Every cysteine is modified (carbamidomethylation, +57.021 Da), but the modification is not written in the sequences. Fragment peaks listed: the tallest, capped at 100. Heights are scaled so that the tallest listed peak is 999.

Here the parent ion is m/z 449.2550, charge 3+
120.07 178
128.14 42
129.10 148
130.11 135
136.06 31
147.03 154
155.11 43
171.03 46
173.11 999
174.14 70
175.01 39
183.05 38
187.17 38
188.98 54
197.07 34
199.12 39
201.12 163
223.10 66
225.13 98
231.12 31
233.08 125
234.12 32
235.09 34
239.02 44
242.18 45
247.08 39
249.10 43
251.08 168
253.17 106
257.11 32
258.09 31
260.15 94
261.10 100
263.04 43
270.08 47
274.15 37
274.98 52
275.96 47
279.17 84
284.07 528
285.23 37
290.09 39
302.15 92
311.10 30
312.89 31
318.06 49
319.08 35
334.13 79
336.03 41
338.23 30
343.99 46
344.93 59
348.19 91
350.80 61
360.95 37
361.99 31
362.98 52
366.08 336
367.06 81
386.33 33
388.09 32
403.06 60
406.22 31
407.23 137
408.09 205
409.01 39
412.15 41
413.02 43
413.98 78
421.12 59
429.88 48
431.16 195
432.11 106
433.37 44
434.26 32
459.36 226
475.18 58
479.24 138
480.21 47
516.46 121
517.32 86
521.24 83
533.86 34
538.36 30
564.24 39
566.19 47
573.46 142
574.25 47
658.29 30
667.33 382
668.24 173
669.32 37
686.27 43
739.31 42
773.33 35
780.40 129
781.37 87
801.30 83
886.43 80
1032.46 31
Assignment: SLLDHLPYFIK (very high)
Modified residues: none; Calculated monoisotopic mass: 1344.7442 Da; Precursor mass error: -0.7 ppm; Share of listed intensity explained: 42%; Backbone bonds with an ion: 8 of 10; Organism: Homo sapiens
Labelled peaks: y1+ = 147.03 | y2+ = 260.15 | y3+ = 407.23 | y5+ = 667.33 | y5++ = 334.13 | y6+ = 780.40 | y7++ = 459.36 | y8+ = 1032.46 | y9++ = 573.46 | b2+ = 201.12 | b5+ = 566.19 | b5++ = 284.07 | y1-H2O+ = 129.10 | y2-H2O+ = 242.18 | b2-H2O+ = 183.05 | a2+ = 173.11 | imm(F) = 120.07 | imm(Y) = 136.06 | y5+ 13C = 668.24

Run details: Origin (species): Homo sapiens. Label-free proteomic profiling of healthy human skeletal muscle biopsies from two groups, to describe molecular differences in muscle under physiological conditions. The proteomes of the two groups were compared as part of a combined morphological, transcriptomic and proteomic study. The sample: material: skeletal muscle biopsy; clinical group: healthy (no neuromuscular disorder); extract: whole tissue protein lysate, tryptic digest. Protease used: trypsin. The mass spectrometer used was Orbitrap Fusion Lumos, with HCD as the fragmentation method. Fragment m/z values are accurate only to about 0.5.